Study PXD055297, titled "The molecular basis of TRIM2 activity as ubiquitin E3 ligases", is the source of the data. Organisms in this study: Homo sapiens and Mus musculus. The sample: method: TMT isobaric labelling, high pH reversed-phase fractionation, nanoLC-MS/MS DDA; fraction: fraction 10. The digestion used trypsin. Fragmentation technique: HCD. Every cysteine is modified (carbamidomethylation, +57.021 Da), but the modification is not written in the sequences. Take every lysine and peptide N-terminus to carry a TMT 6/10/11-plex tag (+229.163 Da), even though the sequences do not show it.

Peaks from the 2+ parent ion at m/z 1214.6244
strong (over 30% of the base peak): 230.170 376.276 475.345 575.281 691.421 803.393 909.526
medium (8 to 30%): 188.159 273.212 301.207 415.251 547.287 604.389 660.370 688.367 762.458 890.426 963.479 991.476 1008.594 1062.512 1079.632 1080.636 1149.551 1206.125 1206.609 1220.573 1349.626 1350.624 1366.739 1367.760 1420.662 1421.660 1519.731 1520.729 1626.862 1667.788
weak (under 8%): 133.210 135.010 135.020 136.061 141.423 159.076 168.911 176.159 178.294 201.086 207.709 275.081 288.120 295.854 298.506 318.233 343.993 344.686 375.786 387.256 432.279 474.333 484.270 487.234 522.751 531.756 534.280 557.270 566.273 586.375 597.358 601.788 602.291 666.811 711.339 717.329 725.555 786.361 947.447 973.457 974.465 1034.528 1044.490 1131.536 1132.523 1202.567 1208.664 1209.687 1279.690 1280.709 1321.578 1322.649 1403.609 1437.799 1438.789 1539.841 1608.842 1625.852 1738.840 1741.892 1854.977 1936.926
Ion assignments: 376.28 [y1 +K], 475.35 [y2 +V], 604.39 [y3 +E], 691.42 [y4 +S], 762.46 [y5 +A], 909.53 [y6 +F], 1008.59 [y7 +V], 1079.63 [y8 +A], 1208.66 [y9 +E], 1366.74 [y11 +SA], 1625.85 [y14 +STA], 301.21 [b1 +A], 415.25 [b2 +N], 575.28 [b3 +C], 688.37 [b4 +I], 803.39 [b5 +D], 890.43 [b6 +S], 991.48 [b7 +T], 1062.51 [b8 +A], 1149.55 [b9 +S], 1220.57 [b10 +A], 1349.63 [b11 +E], 1420.66 [b12 +A], 1519.73 [b13 +V], 586.38 [y3-H2O], 1608.84 [y14-NH3], 557.27 [b3-H2O], 786.36 [b5-NH3], 973.46 [b7-H2O], 1044.49 [b8-H2O], 1131.54 [b9-H2O], 1132.52 [b9-NH3], 1202.57 [b10-H2O], 273.21 [a1], 387.26 [a2], 547.29 [a3], 660.37 [a4], 963.48 [a7], 1206.13 [precursor-NH3²⁺], 159.08 [int. AS], 201.09 [int. AE], 275.08 [int. NC], 288.12 [int. SAE], 230.17 [cleaved tag], 1080.64 [y8 M+1], 1350.62 [b11 M+1], 1421.66 [b12 M+1], 1520.73 [b13 M+1]
Best match: ANCIDSTASAEAVFASEVK [99%]
PTMs: only the fixed ones | Calculated monoisotopic mass: 2427.2357 Da | Error: -0.6 ppm | Share of listed intensity explained: 77%